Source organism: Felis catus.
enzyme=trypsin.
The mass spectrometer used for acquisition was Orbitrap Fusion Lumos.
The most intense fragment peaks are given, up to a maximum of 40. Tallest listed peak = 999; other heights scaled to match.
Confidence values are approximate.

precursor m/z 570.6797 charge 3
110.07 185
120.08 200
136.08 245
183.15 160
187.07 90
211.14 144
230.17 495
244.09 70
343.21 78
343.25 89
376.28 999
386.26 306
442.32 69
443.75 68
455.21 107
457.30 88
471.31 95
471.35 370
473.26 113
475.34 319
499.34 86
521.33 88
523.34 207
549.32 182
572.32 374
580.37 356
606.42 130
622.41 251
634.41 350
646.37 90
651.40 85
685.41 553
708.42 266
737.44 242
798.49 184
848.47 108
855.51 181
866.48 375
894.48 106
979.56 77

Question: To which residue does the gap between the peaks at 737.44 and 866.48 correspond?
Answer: The interval measures 129.04 and matches glutamate (E), residue mass 129.04.

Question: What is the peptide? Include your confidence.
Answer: LK[+229.1629]YPLEDFVK[+229.1629] (prob. 0.99)

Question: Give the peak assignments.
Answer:
y(1): 376.28
y(2): 475.34
y(3): 622.41
y(4): 737.44
y(5): 866.48
y(6): 979.56
b(2): 471.35
b(3): 634.41
y(5)-18: 848.47
a(3): 606.42
p^2: 855.51
int PL-28: 183.15
int PL: 211.14
int PLED: 455.21
int K[+229.1629]Y: 521.33
imm. F: 120.08
imm. Y: 136.08
intact tag: 230.17

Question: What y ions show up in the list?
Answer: y1, y2, y3, y4, y5 and y6.

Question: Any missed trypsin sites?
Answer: Total missed: 1 (after K2).